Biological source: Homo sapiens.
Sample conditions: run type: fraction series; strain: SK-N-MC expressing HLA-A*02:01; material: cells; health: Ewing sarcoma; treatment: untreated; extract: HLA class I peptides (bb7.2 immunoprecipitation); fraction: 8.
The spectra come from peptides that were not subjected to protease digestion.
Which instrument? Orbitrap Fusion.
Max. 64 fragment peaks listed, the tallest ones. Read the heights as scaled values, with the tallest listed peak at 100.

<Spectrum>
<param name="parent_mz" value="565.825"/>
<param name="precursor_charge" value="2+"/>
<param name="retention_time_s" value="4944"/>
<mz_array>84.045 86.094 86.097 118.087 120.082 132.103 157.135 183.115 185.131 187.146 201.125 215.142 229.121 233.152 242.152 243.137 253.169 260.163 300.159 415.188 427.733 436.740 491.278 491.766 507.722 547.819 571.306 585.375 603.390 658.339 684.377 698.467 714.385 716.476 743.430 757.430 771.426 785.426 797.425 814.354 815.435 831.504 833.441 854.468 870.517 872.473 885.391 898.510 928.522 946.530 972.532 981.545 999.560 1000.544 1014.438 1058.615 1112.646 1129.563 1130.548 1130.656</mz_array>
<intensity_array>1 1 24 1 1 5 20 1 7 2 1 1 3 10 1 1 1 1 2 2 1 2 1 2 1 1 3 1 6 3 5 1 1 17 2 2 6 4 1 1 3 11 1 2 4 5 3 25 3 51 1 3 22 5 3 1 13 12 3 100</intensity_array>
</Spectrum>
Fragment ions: 132.103 y1, 233.152 y2, 603.390 y5, 716.476 y6, 831.504 y7, 946.530 y8, 185.131 b2, 300.159 b3, 415.188 b4, 684.377 b6, 785.426 b7, 898.510 b8, 999.560 b9, 215.142 y2-H2O, 585.375 y5-H2O, 698.467 y6-H2O, 928.522 y8-H2O, 981.545 b9-H2O, 491.278 b9-H2O++, 491.766 b9-NH3++, 157.135 a2, 757.430 a7, 870.517 a8, 1130.656 p, 201.125 LD-CO internal, 229.121 LD internal, 86.097 imm L/I
Suggested sequence: ALDDLRTLTL, 99%
Formula: C49H87N13O17 | Monoisotopic mass: 1129.6343 Da | Bonds covered: 8 of 9 | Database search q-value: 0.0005 | From protein: Limbin (EVC2, Q86UK5) | Protein positions: 732-741 | Neutral mass: 1129.635 Da